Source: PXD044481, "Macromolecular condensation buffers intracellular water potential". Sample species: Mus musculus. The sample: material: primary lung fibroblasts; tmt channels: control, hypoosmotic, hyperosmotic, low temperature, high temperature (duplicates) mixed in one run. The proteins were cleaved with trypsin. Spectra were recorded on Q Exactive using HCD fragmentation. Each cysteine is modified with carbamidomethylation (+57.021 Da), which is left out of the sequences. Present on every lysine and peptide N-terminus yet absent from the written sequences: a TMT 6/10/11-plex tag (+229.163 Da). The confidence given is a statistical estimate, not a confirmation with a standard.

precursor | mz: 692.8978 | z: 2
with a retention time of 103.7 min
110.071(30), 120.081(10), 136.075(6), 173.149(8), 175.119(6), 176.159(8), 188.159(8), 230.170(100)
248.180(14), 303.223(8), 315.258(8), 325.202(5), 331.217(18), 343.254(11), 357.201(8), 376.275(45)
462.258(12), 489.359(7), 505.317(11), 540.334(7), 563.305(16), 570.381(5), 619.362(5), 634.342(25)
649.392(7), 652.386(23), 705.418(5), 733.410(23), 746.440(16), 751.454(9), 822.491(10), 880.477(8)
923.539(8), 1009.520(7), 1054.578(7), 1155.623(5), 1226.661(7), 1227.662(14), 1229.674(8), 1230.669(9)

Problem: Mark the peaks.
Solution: y1 +K at 376.275, y2 +E at 505.317, y3 +F at 652.386, y4 +V at 751.454, y5 +A at 822.491, y6 +T at 923.539, y7 +M at 1054.578, b1 +T at 331.217, b2 +M at 462.258, b3 +T at 563.305, b4 +A at 634.342, b5 +V at 733.410, b6 +F at 880.477, b7 +E at 1009.520, a1 at 303.223, a5 at 705.418, immonium F at 120.081, cleaved tag at 230.170

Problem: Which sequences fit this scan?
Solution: TMTAVFEK
Confidence in the match: 99%

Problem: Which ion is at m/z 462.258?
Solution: mz=462.258; ion=b2; description=the first 2 residues (TM), charge 1+

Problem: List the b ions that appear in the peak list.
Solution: b1, b2, b3, b4, b5, b6 and b7.

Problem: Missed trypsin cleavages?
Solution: Count: 0.